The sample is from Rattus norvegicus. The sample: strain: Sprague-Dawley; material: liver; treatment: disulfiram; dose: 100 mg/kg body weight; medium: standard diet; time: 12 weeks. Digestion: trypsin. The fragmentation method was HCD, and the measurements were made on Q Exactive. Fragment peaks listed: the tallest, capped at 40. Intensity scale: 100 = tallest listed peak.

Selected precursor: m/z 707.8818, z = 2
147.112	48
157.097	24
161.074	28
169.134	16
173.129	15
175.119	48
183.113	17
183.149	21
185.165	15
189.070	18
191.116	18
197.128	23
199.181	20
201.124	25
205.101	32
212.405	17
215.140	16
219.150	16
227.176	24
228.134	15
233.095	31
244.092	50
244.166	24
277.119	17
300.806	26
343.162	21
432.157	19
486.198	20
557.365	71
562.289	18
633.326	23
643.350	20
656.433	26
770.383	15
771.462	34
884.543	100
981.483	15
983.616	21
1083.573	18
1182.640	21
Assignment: GMNEVLDVPLTVK (confidence 0.99)
Molecular formula: C62H107N15O20S
Calculated monoisotopic mass: 1413.7538 Da
Cleavages seen: 7 of 12
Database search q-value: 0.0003
Protein match: tRNA-dihydrouridine(47) synthase [NAD(P)(+)]-like (Dus3l, Q3KRC5)
Protein positions: 413-425
Species: Rattus norvegicus
Precursor neutral mass: 1413.749 Da
Assignments: y_1 at 147.112, y_5 at 557.365, y_6 at 656.433, y_7 at 771.462, y_8 at 884.543, y_9 at 983.616, b_2 at 189.070, b_4 at 432.157, a_2 at 161.074, internal NEV at 343.162